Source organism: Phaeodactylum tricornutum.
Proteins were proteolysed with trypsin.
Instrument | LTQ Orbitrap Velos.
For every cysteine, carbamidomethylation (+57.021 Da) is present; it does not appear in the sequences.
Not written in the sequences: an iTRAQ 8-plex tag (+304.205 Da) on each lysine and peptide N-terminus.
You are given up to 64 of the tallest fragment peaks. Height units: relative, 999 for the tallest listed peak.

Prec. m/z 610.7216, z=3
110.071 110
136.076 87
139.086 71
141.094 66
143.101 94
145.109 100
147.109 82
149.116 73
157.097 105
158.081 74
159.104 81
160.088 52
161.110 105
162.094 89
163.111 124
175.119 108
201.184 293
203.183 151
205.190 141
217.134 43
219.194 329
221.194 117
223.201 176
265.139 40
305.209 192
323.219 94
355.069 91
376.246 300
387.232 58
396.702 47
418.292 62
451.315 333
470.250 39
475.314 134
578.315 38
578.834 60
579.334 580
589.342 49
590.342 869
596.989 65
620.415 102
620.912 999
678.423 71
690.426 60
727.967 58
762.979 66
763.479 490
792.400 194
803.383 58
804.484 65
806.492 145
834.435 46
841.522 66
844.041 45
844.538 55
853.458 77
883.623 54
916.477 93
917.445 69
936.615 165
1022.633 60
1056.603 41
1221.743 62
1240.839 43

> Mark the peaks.
y1 +K 451.315 | y2 +K 883.623 | y5 +PFL 1240.839 | y5^2 620.912 | y6^2 +D 678.423 | y7^2 +V 727.967 | b1 +A 376.246 | b2 +V 475.314 | b3 +D 590.342 | b7^2 690.426 | intact tag 305.209

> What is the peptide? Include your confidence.
AVDPFLKK
Confidence in the match: probable, 95%

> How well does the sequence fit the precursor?
Theoretical m/z 610.7254; mass error -6.2 ppm.

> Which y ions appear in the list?
y1, y2, y5, y6 and y7.